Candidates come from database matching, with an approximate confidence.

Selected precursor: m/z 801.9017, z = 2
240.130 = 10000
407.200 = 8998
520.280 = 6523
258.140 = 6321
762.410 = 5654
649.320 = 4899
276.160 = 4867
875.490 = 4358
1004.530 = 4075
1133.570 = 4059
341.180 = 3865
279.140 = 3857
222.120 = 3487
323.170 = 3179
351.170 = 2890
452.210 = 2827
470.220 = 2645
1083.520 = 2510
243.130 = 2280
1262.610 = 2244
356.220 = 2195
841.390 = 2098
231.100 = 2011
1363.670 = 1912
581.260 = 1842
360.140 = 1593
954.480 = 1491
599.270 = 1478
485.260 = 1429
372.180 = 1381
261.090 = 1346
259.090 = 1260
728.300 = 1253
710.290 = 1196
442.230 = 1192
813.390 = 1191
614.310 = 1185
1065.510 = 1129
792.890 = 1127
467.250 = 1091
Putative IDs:
  [-17.0265]-QKTEEELLEIMEK: 60%
  [-17.0265]-QKTEEEILEIMEK: 40%
Measured neutral mass: 1601.789 Da
Annotation, assuming the first:
276.160,y2
407.200,y3
520.280,y4
649.320,y5
762.410,y6
875.490,y7
1004.530,y8
1133.570,y9
1262.610,y10
1363.670,y11
240.130,b2
341.180,b3
470.220,b4
599.270,b5
728.300,b6
841.390,b7
954.480,b8
1083.520,b9
258.140,y2-H2O
222.120,b2-H2O
323.170,b3-H2O
452.210,b4-H2O
581.260,b5-H2O
710.290,b6-H2O
1065.510,b9-H2O
442.230,a4
792.890,prec-H2O(2+)
259.090,int EE
261.090,int ME
356.220,int ELL
360.140,int TEE
485.260,int EELL

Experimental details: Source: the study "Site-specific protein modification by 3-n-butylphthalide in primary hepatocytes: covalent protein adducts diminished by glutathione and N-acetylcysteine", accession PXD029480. Sample organism: Rattus norvegicus. Peptides were produced with trypsin as the protease. Instrument used: Q Exactive HF-X.